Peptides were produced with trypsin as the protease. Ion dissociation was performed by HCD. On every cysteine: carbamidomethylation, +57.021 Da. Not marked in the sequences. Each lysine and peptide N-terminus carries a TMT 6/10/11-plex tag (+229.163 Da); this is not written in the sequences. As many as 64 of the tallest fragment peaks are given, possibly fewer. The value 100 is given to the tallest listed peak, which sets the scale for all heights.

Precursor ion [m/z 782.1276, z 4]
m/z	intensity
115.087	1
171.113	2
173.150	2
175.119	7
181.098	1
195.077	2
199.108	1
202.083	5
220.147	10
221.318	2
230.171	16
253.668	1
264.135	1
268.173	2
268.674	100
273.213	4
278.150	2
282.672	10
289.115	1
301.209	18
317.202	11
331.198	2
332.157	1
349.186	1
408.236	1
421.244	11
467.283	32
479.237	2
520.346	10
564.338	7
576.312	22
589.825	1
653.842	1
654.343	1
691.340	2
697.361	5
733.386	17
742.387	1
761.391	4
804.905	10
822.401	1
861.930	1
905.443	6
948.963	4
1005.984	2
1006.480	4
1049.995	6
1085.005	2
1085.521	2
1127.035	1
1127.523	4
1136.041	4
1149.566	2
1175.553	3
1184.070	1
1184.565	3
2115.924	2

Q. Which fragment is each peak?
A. 175.119: y1, 349.186: y3, 576.312: y6, 691.340: y7, 653.842: y10^2, 697.361: y11^2, 761.391: y12^2, 804.905: y13^2, 861.930: y14^2, 905.443: y15^2, 948.963: y16^2, 1005.984: y17^2, 1184.070: y21^2, 301.209: b1, 332.157: y3-NH3, 1127.035: y20-NH3^2, 1175.553: y21-NH3^2, 467.283: b3-H3PO4, 564.338: b4-H3PO4, 273.213: a1, 289.115: int SNS, 230.171: intact tag, 654.343: y10^2 iso1, 1006.480: y17^2 iso1, 1184.565: y21^2 iso1

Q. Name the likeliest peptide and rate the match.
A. APS[Phospho]PPPTASNSSNSQSEKEDGAVSSR 0.99

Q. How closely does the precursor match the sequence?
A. The m/z calculates to 782.1252, so the error is +3.1 ppm.

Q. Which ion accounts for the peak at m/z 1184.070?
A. m/z 1184.070: y21^2, the last 21 residues (PTASNSSNSQSEKEDGAVSSR), charge 2+.

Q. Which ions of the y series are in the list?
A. y1, y3, y6, y7, y10, y11, y12, y13, y14, y15, y16, y17 and y21.